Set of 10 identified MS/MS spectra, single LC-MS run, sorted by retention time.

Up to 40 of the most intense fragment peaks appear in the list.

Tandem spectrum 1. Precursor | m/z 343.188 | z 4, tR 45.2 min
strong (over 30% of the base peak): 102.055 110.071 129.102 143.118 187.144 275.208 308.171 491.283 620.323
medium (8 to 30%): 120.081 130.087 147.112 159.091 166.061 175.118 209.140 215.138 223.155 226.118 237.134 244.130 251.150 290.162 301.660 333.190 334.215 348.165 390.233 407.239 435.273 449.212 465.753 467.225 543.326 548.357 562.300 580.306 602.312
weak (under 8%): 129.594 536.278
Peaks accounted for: imm E (102.06), imm H (110.07), y1-18 (129.10), y2-17^2 (129.59), y1-17 (130.09), a2 (143.12), y1 (147.11), int TL-28 (187.14), int HV-28 (209.14), int TL (215.14), int IH-28 (223.16), int HV (237.13), int DK (244.13), int IH (251.15), y2 (275.21), b3-18 (290.16), y5-18^2 (301.66), b3 (308.17), y3 (390.23), b4 (407.24), int HVET (467.23), y4 (491.28), b5 (536.28), y5-18 (602.31), y5 (620.32)
Plausible peptides:
1. GIHVETLETDKK - secure, 99%
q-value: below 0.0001
Residues whose order the peaks leave open: G1-H3, T6-L7

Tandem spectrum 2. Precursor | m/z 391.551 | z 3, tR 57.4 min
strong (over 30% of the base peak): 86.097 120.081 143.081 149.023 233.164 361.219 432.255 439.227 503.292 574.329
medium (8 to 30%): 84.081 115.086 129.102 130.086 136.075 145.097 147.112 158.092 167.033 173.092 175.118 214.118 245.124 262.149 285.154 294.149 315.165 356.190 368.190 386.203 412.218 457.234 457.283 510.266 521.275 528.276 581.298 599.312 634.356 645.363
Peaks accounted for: int AA-28 (115.09), int AA (143.08), a2 (145.10), y1-17 (158.09), b2 (173.09), y1 (175.12), int AAA (214.12), y2-17 (245.12), y2 (262.15), int AAAA (285.15), b4 (315.17), y3 (361.22), b5-18 (368.19), b5 (386.20), y4 (432.26), b6-18 (439.23), b6 (457.23), y5 (503.29), b7-18 (510.27), b7 (528.28), y6 (574.33), b8-18 (581.30), b8 (599.31), y7 (645.36)
Plausible peptides:
1. TAAAAAAAAAAVSR - secure, 99%
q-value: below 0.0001
Residues whose order the peaks leave open: T1-A2

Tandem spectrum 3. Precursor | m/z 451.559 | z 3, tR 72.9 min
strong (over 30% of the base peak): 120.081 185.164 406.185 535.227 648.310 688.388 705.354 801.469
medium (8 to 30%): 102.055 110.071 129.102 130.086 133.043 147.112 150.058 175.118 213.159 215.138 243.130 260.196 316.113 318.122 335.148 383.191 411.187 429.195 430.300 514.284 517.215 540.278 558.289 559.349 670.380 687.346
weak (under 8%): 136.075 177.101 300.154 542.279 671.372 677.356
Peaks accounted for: imm E (102.06), imm F (120.08), imm C(cam) (133.04), y1 (175.12), y2-17 (318.12), y2 (335.15), y3 (406.19), y4-18 (517.22), y4 (535.23), b5-18 (540.28), b5 (558.29), y5 (648.31), a6 (677.36), b6-18 (687.35), b6 (705.35)
Plausible peptides:
1. KNVESFLEAC(+57.02)R - secure, 99%
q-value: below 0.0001
Residues whose order the peaks leave open: K1-S5

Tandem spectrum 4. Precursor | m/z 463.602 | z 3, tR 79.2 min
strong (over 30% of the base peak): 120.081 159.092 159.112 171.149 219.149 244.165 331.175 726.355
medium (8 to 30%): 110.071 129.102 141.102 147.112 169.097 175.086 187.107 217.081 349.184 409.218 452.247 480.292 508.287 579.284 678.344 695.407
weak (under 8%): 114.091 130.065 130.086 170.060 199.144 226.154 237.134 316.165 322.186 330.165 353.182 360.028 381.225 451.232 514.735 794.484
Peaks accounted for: imm H (110.07), y1-18 (129.10), y1-17 (130.09), y1 (147.11), a2 (159.11), b2-18 (169.10), b2 (187.11), y2-18 (226.15), y2 (244.17), int PSPA (353.18), int ASIH (409.22), int PSPAV (452.25), y7 (695.41)
Plausible peptides:
1. SVASIHVPSPAVPK - probable, 90%
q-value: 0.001
Residues whose order the peaks leave open: S1-V2, A3-V7, P8-V12

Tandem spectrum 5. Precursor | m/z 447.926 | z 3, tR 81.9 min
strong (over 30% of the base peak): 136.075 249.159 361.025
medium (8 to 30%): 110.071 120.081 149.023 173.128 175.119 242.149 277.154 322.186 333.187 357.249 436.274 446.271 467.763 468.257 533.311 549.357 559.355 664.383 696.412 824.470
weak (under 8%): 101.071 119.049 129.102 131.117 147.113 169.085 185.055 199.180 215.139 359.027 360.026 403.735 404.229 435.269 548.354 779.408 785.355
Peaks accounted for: imm Q (101.07), imm H (110.07), imm Y (136.08), y1 (175.12), int LQ (242.15), a2 (249.16), b2 (277.15), y3 (333.19), y7-18^2 (403.74), y7-17^2 (404.23), y4 (446.27), y8-18^2 (467.76), y8-17^2 (468.26), y9^2 (533.31), y5 (559.36), y6 (696.41), y7 (824.47)
Plausible peptides:
1. YLLQQHLISAR - secure, 99%
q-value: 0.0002
Residues whose order the peaks leave open: Y1-L2, L3-Q4, S9-A10

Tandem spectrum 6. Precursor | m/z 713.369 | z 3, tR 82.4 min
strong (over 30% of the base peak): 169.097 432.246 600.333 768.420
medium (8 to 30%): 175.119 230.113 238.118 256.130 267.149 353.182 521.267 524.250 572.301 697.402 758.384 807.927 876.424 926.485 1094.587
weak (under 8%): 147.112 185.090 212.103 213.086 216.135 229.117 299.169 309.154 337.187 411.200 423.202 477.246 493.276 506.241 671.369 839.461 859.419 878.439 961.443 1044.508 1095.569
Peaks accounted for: y1 (147.11), int AP (169.10), int PS (185.09), int QT-18 (212.10), y2-18 (216.14), int QT (230.11), int PSA-18 (238.12), int PSA (256.13), a2 (267.15), int APAP (337.19), int PPSA (353.18), b3 (423.20), y4 (432.25), b4-18 (506.24), int PPSAPA (521.27), b4 (524.25), y6 (600.33), y7 (671.37), y8 (768.42), y18^2 (807.93), y9 (839.46), b8 (876.42), y10 (926.49), b10 (1044.51), y12 (1094.59)
Plausible peptides:
1. FFQTPPSAPAPASAPAPAPTSK - secure, 99%
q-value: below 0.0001
Residues whose order the peaks leave open: F1-Q3, P5-A8, P9-A10, P11-A12, P17-A18, P19-S21

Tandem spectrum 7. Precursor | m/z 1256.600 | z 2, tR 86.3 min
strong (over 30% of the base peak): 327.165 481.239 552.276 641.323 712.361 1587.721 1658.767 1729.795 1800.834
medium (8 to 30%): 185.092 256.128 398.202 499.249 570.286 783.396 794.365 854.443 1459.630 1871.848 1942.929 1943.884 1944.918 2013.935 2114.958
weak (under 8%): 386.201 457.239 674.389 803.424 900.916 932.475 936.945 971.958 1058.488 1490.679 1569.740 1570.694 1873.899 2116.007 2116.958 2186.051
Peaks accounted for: b2 (185.09), b3 (256.13), b4 (327.17), b5 (398.20), b6-18 (481.24), b6 (499.25), b7-18 (552.28), b7 (570.29), b8 (641.32), y5 (674.39), b9 (712.36), b10 (783.40), y16^2 (794.37), y6 (803.42), b11 (854.44), y19^2 (900.92), y7 (932.48), y21^2 (971.96), y15 (1490.68), y16-17 (1570.69), y16 (1587.72), y17 (1658.77), y18 (1729.80), y19 (1800.83), y20 (1871.85), y21 (1942.93), y22 (2013.94), y23 (2114.96), y24 (2186.05)
Plausible peptides:
1. (+42.01)-AAAAATAAAAAAPSGGGGGGEEERLEEK - secure, 99%
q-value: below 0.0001
Residues whose order the peaks leave open: A1-A2, S14-E21, R24-K28

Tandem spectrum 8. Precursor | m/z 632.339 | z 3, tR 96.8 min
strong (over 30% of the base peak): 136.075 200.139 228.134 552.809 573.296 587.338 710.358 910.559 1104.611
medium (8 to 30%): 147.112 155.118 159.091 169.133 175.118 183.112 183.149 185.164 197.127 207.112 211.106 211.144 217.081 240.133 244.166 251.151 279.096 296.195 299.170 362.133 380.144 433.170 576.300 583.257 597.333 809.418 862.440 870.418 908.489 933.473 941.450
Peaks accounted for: imm Y (136.08), y1 (147.11), int PV-28 (169.13), int LP-28 (183.15), int PV (197.13), a2 (200.14), b2-17 (211.11), int LP (211.14), int DT (217.08), b2 (228.13), int YD (279.10), int PVV (296.20), b3 (299.17), int YDT-18 (362.13), int YDT (380.14), y11^2 (552.81), y6 (573.30), y7 (710.36), y8 (809.42), y9 (908.49), y11 (1104.61)
Plausible peptides:
1. NLAYDTLPVVVHGNGPTK - probable, 90%
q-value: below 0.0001
Residues whose order the peaks leave open: N1-L2, Y4-L7, P8-V9, G13-T17

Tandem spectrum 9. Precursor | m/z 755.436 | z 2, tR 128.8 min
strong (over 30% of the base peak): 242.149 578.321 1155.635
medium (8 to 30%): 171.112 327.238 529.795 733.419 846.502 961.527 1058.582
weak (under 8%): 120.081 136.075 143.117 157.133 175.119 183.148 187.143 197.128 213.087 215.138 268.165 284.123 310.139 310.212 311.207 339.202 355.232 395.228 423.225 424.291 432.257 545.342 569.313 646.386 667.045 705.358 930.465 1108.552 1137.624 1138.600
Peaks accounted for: a2 (143.12), b2 (171.11), y1 (175.12), int TL-28 (187.14), int TL-18 (197.13), int PD (213.09), int TL (215.14), b3 (242.15), int PPD (310.14), a4 (327.24), int GALP (339.20), b4 (355.23), int LPPD (423.23), y4 (432.26), y10^2 (529.80), y5 (545.34), y11-18^2 (569.31), y11^2 (578.32), y6 (646.39), y7 (733.42), y8 (846.50), y9 (961.53), y10 (1058.58), y11-18 (1137.62), y11-17 (1138.60), y11 (1155.64)
Plausible peptides:
1. LGALPPDISTLGSLR - secure, 99%
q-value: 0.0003
Residues whose order the peaks leave open: L1-G2, G12-L14

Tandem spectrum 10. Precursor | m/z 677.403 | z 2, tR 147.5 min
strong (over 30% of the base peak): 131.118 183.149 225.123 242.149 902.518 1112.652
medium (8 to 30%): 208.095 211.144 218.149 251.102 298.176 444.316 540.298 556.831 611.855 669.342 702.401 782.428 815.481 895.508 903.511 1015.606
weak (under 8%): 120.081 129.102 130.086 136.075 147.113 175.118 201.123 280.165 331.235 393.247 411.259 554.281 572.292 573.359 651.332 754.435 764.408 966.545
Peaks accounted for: y1-18 (129.10), y1-17 (130.09), y1 (147.11), int PL-28 (183.15), y2-17 (201.12), int PL (211.14), y2 (218.15), b2-17 (225.12), b2 (242.15), int PLS-18 (280.17), int PLS (298.18), y3 (331.24), int PLSL (411.26), y4 (444.32), int PLSLE (540.30), y10^2 (556.83), y5 (573.36), y11-18^2 (611.86), int PLSLEE (669.34), y6 (702.40), y7 (815.48), y8 (902.52), y9 (1015.61), y10 (1112.65)
Plausible peptides:
1. IQPLSLEELLAK - secure, 99%
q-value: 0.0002
Residues whose order the peaks leave open: I1-Q2

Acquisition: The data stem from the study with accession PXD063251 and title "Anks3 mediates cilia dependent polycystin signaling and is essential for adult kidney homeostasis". Sample organism: Mus musculus. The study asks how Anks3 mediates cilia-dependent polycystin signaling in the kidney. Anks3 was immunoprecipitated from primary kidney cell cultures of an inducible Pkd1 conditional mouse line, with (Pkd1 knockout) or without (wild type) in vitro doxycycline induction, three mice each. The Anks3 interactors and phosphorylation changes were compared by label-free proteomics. Conditions of this sample: strain: Pkd1 flox/flox; Pax8rtTA; TetOCre; material: primary kidney cell culture; extract: anti-Anks3 immunoprecipitate, 75 kDa gel band. Enzyme: trypsin. The peptides were measured on Q Exactive Plus.